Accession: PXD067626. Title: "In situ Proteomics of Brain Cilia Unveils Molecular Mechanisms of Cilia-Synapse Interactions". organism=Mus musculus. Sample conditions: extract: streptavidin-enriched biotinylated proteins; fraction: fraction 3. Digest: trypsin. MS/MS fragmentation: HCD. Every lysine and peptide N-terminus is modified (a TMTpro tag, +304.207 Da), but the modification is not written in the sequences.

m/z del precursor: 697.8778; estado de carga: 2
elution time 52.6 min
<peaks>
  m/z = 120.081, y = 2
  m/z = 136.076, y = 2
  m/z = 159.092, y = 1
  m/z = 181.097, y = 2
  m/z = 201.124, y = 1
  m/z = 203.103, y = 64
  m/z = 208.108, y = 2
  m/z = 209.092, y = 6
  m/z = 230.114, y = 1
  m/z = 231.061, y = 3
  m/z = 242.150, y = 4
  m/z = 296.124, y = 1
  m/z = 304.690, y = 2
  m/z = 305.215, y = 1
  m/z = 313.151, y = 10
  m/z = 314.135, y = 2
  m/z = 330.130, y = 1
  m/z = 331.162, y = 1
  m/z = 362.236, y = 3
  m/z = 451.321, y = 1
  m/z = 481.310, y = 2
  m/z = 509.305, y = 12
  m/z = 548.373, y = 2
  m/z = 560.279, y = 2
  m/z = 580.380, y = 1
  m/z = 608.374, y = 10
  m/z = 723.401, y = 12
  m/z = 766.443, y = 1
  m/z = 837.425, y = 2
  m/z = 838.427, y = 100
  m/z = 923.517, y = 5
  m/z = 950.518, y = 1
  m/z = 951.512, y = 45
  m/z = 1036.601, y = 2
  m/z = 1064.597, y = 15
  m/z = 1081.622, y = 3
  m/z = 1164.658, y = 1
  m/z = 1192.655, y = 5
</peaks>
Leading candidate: GFVDDIIQPS (99%)
PTMs: only the fixed ones; Calculated monoisotopic mass: 1393.7414 Da; Error: -0.2 ppm; Explained intensity: 91%; From protein: Propionyl-CoA carboxylase beta chain, mitochondrial (Pccb, Q99MN9); Location: 502-511; Peptide ends: one end was not made by the enzyme
Ions assigned: 203.103 = y2, 331.162 = y3, 362.236 = b1, 509.305 = b2, 608.374 = b3, 723.401 = b4, 838.427 = b5, 951.512 = b6, 1064.597 = b7, 1192.655 = b8, 313.151 = y3-H2O, 314.135 = y3-NH3, 481.310 = a2, 580.380 = a3, 923.517 = a6, 1036.601 = a7, 1164.658 = a8, 231.061 = int(DD), 242.150 = int(IQ), 330.130 = int(VDD), 120.081 = immonium F, 305.215 = tag ion